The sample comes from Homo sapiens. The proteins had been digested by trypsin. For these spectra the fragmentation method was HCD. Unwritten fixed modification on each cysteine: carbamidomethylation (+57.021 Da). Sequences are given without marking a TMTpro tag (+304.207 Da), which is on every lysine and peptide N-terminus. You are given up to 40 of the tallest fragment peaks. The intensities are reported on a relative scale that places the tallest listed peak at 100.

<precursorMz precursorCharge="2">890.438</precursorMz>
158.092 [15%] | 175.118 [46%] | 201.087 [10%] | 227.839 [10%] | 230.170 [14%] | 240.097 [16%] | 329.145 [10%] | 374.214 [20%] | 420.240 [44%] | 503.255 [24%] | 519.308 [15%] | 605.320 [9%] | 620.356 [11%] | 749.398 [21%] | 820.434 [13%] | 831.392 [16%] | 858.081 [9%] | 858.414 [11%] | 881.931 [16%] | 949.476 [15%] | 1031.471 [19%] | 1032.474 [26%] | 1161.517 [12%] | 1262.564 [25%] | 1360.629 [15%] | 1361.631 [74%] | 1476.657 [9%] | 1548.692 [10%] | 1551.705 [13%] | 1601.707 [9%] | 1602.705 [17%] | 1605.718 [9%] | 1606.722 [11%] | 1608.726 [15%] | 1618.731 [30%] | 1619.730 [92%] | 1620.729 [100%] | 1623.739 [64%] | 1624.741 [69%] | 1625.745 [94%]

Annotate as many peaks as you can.
175.118: y1
420.240: b1
503.255: y4
749.398: b4
374.214: y3
1031.471: y9
831.392: y7
949.476: b6
158.092: y1-NH3
1360.629: y12
519.308: b2
820.434: b5
620.356: b3
329.145: internal AEQ

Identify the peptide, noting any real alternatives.
DVTEAEQAEEQAR 99%

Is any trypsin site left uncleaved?
No missed sites.

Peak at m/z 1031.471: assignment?
Peak m/z 1031.471 -> y9: the last 9 residues (AEQAEEQAR), charge 1+.